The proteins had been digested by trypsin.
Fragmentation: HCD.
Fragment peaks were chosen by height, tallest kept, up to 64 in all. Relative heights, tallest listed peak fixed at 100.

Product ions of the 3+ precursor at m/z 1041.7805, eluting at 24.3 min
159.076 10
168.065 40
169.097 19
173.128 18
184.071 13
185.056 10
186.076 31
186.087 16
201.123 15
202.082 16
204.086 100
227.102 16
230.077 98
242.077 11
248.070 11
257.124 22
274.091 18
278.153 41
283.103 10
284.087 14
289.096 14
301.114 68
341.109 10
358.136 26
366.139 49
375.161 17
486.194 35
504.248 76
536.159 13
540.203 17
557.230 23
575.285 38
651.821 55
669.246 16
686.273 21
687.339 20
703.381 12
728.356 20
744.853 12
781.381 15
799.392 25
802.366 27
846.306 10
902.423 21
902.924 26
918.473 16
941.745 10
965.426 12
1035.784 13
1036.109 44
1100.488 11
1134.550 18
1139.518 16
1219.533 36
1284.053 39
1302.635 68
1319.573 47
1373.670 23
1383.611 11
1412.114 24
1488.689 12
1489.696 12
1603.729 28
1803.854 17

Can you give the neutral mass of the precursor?
Result 3122.320 Da; calc: (m/z − 1.00728) × 3.

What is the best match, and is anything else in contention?
- NDAGQAEC[Carbamidomethyl]SC[Carbamidomethyl]QVTVDDAPASENTKAPEMK, probability 0.99

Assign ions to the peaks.
230.077,b2
504.248,y4
1302.635,y12
301.114,b3
651.821,y12²⁺
1319.573,y24²⁺
1036.109,p-NH3³⁺
278.153,y2
1284.053,y23²⁺
575.285,y5
1219.533,y22²⁺
486.194,b5
1603.729,y15
802.366,y15²⁺
358.136,b4
902.924,y17²⁺+i
1412.114,y26²⁺
557.230,b6
1373.670,y13
257.124,AGQ internal
902.423,y17²⁺
686.273,b7
687.339,y13²⁺
169.097,AP internal
1134.550,y10
173.128,VT-CO internal
1803.854,y17
540.203,b6-NH3
227.102,PE internal
202.082,a2
918.473,y8
186.087,GQ internal
1139.518,y21²⁺
669.246,b7-NH3
201.123,VT internal
284.087,b3-NH3
289.096,C[Carbamidomethyl]Q internal
1035.784,p-H2O³⁺
536.159,C[Carbamidomethyl]SC[Carbamidomethyl]Q internal
744.853,y14²⁺
703.381,y6
965.426,y27³⁺
1489.696,y14+i
1488.689,y14
248.070,C[Carbamidomethyl]S internal
1383.611,y25²⁺
283.103,b3-H2O
846.306,b8
159.076,AS internal
941.745,y26³⁺
341.109,b4-NH3